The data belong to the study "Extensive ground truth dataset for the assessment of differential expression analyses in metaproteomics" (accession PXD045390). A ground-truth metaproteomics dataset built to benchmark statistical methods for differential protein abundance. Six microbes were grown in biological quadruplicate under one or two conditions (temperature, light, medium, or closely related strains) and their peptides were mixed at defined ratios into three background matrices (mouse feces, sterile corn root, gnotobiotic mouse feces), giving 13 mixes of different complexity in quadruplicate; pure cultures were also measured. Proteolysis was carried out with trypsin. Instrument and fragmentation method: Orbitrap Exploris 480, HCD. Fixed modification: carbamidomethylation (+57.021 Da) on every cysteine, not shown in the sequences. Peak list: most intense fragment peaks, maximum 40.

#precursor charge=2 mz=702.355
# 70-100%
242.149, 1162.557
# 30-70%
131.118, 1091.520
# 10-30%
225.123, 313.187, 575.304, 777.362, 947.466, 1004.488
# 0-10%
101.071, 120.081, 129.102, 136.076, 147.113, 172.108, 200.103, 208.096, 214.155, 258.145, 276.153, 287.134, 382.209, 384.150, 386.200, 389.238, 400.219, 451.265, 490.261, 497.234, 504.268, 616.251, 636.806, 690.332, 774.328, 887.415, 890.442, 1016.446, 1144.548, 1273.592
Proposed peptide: IQASGGLSDADIEK, probability 0.99
Molecular formula: C58H98N16O24 | Calculated mass: 1402.6940 Da | Intensity explained: 86% | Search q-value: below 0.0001
Fragment matches: 147.113 [y1] | 276.153 [y2] | 389.238 [y3] | 504.268 [y4] | 575.304 [y5] | 690.332 [y6] | 777.362 [y7] | 890.442 [y8] | 947.466 [y9] | 1004.488 [y10] | 1091.520 [y11] | 1162.557 [y12] | 242.149 [b2] | 313.187 [b3] | 400.219 [b4] | 129.102 [y1-H2O] | 258.145 [y2-H2O] | 1144.548 [y12-H2O] | 1273.592 [y13-NH3] | 636.806 [y13-H2O^2] | 225.123 [b2-NH3] | 382.209 [b4-H2O] | 497.234 [b6-NH3] | 214.155 [a2] | 172.108 [int QA-CO] | 200.103 [int QA] | 287.134 [int QAS] | 101.071 [immonium Q]